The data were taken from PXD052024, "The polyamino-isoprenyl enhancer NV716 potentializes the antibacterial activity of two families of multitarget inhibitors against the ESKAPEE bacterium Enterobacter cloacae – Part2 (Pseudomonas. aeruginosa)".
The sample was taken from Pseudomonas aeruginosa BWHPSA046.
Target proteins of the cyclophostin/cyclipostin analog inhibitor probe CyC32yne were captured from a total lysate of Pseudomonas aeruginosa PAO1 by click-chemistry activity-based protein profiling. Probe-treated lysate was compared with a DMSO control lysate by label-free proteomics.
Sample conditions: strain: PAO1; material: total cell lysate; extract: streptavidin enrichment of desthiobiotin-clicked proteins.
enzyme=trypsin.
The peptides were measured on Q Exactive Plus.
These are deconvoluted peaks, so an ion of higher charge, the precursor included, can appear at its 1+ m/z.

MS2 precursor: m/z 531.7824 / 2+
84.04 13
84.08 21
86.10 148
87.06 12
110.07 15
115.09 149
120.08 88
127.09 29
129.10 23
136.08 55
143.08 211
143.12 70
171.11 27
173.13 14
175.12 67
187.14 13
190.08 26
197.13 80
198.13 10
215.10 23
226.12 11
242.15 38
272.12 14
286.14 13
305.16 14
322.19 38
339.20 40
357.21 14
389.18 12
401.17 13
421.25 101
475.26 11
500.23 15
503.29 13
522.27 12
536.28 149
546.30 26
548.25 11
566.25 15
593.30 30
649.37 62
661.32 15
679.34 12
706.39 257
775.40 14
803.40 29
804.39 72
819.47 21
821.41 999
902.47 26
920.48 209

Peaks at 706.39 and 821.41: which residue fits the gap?
The gap equals 115.02 and corresponds to asparagine (N) with deamidation, which has a residue mass of 115.03.

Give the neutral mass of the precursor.
From (m/z − 1.00728) × 2 we get 1061.550 Da.

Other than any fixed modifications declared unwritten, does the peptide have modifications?
Yes. Modification list: deamidation on N4.

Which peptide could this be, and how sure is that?
  AAVN[Deamidated]GIDVFR	99%

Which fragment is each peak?
immonium L/I 86.10 | a2 115.09 | immonium F 120.08 | b2 143.08 | internal-AV-CO 143.12 | internal-AV 171.11 | y1 175.12 | internal-VN[Deamidated] 215.10 | b3 242.15 | internal-VN[Deamidated]G 272.12 | internal-AVN[Deamidated] 286.14 | y2-NH3 305.16 | y2 322.19 | internal-N[Deamidated]GID 401.17 | y3 421.25 | y4 536.28 | y5 649.37 | y6 706.39 | y7-H2O 803.40 | y7-NH3 804.39 | y7 821.41 | y8-H2O 902.47 | y8 920.48

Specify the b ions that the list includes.
b2 and b3.

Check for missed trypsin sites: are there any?
No missed cleavages.

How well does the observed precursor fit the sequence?
The theoretical m/z is 531.7826, which gives an error of -0.3 ppm.